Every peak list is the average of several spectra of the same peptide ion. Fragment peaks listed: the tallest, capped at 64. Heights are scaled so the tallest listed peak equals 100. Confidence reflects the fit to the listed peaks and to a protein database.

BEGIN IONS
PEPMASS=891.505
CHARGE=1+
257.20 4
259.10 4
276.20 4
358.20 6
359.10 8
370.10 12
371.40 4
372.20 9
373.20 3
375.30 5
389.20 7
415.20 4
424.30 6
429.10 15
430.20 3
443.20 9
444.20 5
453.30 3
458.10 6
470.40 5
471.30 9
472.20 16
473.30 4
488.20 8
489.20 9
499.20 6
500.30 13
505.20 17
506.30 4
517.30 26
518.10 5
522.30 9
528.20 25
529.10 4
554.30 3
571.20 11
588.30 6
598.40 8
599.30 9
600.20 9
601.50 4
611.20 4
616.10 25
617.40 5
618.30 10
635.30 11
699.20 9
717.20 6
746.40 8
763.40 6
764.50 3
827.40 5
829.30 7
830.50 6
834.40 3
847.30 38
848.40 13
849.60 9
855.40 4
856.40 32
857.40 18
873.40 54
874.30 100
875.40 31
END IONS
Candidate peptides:
* GAQLFVTR 0.99
Mods: none; Chemical formula: C40H66N12O11; Backbone bonds with an ion: 4 of 7; Protein's organism: Escherichia coli; Residues whose order the peaks leave open: G1-Q3, T7-R8
Annotation: b4 370.10 | a5 489.20 | b5 517.30 | y4 522.30 | b6-H2O 598.40 | b6 616.10 | y5 635.30 | b7-H2O 699.20 | p-H2O 873.40 | p-NH3 874.30

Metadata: The sample originates from Escherichia coli. Note that fragmentation was by CID. Low-resolution MS/MS; allow 0.5 m/z on fragment masses.